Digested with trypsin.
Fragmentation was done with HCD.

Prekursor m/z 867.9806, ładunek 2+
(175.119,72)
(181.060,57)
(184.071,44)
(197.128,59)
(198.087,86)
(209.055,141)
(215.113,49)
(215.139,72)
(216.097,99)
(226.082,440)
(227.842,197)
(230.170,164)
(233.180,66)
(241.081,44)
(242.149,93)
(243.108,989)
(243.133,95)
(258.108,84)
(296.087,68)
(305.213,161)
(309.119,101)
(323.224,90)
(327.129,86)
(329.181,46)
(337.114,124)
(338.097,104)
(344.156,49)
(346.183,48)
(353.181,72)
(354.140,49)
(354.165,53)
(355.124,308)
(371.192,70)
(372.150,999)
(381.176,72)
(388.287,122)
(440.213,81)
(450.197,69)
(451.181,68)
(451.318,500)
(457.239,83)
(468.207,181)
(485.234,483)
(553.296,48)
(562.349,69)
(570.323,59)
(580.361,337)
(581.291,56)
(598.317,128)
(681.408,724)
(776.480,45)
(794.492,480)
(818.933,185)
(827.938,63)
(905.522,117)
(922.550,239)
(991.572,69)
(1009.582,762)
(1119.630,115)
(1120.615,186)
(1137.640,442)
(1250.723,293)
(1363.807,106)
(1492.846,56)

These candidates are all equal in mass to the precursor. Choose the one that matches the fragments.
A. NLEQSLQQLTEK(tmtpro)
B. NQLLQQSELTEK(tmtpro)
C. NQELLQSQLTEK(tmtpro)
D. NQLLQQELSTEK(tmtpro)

Answer C: NQELLQSQLTEK(tmtpro). Per candidate, the matched b and y ions number 7 for A, 6 for B, 14 for C and 5 for D.

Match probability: 99%
Fragment annotation:
* 197.128 = LT-H2O internal
* 198.087 = QS-H2O internal
* 215.113 = a2
* 215.139 = LT internal
* 216.097 = QS internal
* 226.082 = b2-NH3
* 242.149 = LQ internal
* 243.108 = b2
* 243.133 = EL internal
* 258.108 = QE internal
* 305.213 = whole tag
* 329.181 = LQS internal
* 344.156 = a3
* 353.181 = QEL-H2O internal
* 354.140 = b3-H2O
* 355.124 = b3-NH3
* 371.192 = QEL internal
* 372.150 = b3
* 451.318 = y1
* 457.239 = a4
* 468.207 = b4-NH3
* 485.234 = b4
* 562.349 = y2-H2O
* 570.323 = a5
* 580.361 = y2
* 581.291 = b5-NH3
* 598.317 = b5
* 681.408 = y3
* 776.480 = y4-H2O
* 794.492 = y4
* 905.522 = y5-NH3
* 922.550 = y5
* 991.572 = y6-H2O
* 1009.582 = y6
* 1119.630 = y7-H2O
* 1120.615 = y7-NH3
* 1137.640 = y7
* 1250.723 = y8
* 1363.807 = y9
* 1492.846 = y10